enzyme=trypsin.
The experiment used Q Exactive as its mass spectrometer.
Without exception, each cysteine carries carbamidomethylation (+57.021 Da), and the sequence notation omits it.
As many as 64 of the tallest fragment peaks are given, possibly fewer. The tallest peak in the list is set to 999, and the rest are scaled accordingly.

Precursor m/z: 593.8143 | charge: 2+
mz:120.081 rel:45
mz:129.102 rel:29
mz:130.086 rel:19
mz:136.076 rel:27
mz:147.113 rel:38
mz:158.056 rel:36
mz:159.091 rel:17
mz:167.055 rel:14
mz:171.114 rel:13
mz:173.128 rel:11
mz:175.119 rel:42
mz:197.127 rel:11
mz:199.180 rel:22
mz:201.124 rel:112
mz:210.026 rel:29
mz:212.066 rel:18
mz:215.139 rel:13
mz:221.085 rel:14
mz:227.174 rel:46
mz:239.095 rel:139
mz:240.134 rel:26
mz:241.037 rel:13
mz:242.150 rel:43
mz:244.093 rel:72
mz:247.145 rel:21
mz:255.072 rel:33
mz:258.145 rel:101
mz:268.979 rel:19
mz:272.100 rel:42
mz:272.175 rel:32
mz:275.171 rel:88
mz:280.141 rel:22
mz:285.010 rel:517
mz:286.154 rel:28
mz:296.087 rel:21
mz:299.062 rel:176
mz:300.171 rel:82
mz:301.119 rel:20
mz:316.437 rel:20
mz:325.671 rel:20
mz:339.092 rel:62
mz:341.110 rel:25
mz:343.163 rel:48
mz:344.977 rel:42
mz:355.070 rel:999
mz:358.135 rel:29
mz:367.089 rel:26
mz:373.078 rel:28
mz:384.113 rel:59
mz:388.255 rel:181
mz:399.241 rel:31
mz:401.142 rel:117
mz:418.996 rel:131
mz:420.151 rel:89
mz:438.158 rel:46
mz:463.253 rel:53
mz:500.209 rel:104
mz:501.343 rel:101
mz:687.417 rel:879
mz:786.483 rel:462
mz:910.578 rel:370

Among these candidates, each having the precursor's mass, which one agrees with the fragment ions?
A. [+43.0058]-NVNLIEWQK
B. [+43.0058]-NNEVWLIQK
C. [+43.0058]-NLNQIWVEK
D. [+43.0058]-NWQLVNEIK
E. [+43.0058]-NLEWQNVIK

B = [+43.0058]-NNEVWLIQK. b and y ions matched in the spectrum: 3 for A, 10 for B, 2 for C, 2 for D and 2 for E.

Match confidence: highly likely, 90%
Interpreted peaks: {"y1-H2O": 129.102, "y1-NH3": 130.086, "y1": 147.113, "b1": 158.056, "imm(W)": 159.091, "b2-NH3": 255.072, "y2-NH3": 258.145, "b2": 272.100, "y2": 275.171, "internal NEV": 343.163, "b3-NH3": 384.113, "y3": 388.255, "internal VWL": 399.241, "b3": 401.142, "b4": 500.209, "y4": 501.343, "y5": 687.417, "y6": 786.483}